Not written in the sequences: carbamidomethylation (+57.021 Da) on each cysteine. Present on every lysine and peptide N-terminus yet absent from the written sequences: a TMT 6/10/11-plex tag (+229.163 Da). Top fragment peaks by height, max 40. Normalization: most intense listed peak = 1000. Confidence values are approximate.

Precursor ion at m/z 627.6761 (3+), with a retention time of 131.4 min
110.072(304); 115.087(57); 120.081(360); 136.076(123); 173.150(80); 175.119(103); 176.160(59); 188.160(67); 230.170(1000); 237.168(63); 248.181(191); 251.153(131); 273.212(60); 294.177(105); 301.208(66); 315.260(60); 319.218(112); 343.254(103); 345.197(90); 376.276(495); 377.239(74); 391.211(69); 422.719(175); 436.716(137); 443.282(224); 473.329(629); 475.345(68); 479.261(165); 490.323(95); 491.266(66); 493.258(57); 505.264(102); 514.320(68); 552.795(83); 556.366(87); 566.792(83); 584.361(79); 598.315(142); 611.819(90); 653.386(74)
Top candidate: DRNPCLFFEPK (0.99)
Modifications: only the fixed ones
Molecular formula: C80[13C]8H135N19[15N]2O22S
Monoisotopic mass: 1880.0020 Da
Matched intensity: 53%
Bond coverage: 7 of 10
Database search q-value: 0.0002
Observed mass: 1880.006 Da
Peak labels:
376.276: y1
473.329: y2
237.168: y2++
345.197: b1
251.153: b2++
436.716: b5++
493.258: b6++
566.792: b7++
584.361: y3-H2O
598.315: b3-NH3
120.081: F immonium
230.170: intact tag

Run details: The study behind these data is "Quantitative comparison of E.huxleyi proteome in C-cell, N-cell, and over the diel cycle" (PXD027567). The sample under study is from Emiliania huxleyi. Cleaved with trypsin. The spectra come from Q Exactive HF, and fragmentation was by HCD.